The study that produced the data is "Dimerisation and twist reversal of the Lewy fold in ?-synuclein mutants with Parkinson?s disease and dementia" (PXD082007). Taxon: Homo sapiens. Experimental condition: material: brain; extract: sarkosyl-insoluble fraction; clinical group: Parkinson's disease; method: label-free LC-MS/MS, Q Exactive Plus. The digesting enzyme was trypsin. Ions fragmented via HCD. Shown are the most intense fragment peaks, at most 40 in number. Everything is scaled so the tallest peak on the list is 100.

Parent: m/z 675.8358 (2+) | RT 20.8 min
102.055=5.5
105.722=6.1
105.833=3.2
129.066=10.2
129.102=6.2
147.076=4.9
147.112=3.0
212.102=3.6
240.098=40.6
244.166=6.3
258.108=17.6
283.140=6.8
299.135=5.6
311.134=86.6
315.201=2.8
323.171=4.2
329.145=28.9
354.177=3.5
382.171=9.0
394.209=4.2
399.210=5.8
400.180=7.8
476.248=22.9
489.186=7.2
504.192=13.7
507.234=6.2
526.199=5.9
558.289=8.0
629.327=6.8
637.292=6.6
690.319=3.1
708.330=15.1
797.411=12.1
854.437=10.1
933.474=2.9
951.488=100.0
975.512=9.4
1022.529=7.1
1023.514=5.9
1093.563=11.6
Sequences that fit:
1) EQAAPGPAAGGEAPK (very strong)
Elemental formula: C57H91N17O21
Error: -0.4 ppm
Bond coverage: 10 of 14
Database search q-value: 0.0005
Protein: Brain acid soluble protein 1 (BASP1, P80723)
Organism: Homo sapiens
Observed mass: 1349.657 Da
Peptide ends: one end was not made by the enzyme
Order not fixed by the main ion series: E1-Q2, P7-A8, G10-E12
Assigned peaks: 102.055 a1+, 129.066 int. AG, 129.102 y1-H2O+, 147.112 y1+, 240.098 b2-H2O+, 244.166 y2+, 258.108 b2+, 311.134 b3-H2O+, 315.201 y3+, 323.171 int. APGP, 329.145 b3+, 354.177 int. PAAGG, 382.171 b4-H2O+, 394.209 int. PGPAA, 399.210 y9++, 400.180 b4+, 476.248 y11++, 558.289 y6+, 629.327 y7+, 797.411 y9+, 854.437 y10+, 933.474 y11-H2O+, 951.488 y11+, 1022.529 y12+, 1093.563 y13+